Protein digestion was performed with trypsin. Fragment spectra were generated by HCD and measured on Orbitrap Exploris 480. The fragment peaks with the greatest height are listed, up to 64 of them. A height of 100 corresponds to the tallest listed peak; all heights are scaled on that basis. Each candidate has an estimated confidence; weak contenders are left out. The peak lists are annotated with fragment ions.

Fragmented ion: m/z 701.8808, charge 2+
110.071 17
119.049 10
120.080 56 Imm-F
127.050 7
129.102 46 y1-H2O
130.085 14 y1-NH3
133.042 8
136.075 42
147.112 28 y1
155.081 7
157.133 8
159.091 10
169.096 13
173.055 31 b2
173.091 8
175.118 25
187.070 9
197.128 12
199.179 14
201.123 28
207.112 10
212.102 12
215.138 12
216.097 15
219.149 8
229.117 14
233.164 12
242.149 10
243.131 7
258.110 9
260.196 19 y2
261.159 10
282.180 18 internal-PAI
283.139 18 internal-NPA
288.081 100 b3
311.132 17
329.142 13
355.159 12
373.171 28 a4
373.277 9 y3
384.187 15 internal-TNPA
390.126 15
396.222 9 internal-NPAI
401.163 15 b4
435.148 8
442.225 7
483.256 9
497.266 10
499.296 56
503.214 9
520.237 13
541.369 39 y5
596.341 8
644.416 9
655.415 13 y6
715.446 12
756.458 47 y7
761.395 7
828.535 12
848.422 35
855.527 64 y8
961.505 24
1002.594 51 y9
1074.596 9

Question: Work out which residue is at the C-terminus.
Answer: Lysine (K)

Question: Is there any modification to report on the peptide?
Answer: None.

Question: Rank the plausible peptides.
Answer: {"GDDLFVTNPAILK": "confident, 99%"}

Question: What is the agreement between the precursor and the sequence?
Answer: Computed m/z 701.8825, giving -2.4 ppm error.

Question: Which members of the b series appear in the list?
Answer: b2, b3 and b4.

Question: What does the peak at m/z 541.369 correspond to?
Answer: Ion: y5. m/z: 541.369. Corresponds to the last 5 residues (PAILK), charge 1+.